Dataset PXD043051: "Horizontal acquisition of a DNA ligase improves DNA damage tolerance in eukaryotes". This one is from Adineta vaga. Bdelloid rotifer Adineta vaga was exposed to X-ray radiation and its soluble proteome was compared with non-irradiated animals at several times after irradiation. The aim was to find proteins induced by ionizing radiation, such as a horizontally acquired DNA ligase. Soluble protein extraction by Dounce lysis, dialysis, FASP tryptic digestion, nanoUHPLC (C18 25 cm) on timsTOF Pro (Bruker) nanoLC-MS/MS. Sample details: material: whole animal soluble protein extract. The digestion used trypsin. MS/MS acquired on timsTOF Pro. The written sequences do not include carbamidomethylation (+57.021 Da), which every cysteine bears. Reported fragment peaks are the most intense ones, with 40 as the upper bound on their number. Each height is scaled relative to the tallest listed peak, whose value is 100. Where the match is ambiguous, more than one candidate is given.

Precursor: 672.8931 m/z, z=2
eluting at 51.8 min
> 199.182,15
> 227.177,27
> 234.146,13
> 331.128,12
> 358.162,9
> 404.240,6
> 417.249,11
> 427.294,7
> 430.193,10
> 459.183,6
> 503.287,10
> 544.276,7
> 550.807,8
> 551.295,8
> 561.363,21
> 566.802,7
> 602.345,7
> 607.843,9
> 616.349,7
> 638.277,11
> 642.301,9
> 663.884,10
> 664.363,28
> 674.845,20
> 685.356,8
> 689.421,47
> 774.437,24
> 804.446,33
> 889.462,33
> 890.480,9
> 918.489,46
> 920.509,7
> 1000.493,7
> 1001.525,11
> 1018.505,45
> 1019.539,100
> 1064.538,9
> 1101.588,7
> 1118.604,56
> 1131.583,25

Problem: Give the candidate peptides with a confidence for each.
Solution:
#1 LLVTNDGATILSK (99%)

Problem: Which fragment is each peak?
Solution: [(234.146, "y2"), (561.363, "y5"), (689.421, "y7"), (804.446, "y8"), (918.489, "y9"), (1019.539, "y10"), (1118.604, "y11"), (616.349, "y12^2"), (227.177, "b2"), (427.294, "b4"), (1001.525, "y10-18"), (1101.588, "y11-17"), (550.807, "y11-18^2"), (551.295, "y11-17^2"), (607.843, "y12-17^2"), (199.182, "a2"), (663.884, "precursor-18^2"), (331.128, "int TND"), (430.193, "int VTND")]

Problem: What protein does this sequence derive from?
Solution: T-complex protein 1 subunit beta (EDS130_LOCUS4238, A0A814DIE8, Adineta ricciae), residues 68 to 80; it is shared, with other genes numbering 9.

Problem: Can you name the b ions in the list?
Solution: b2 and b4.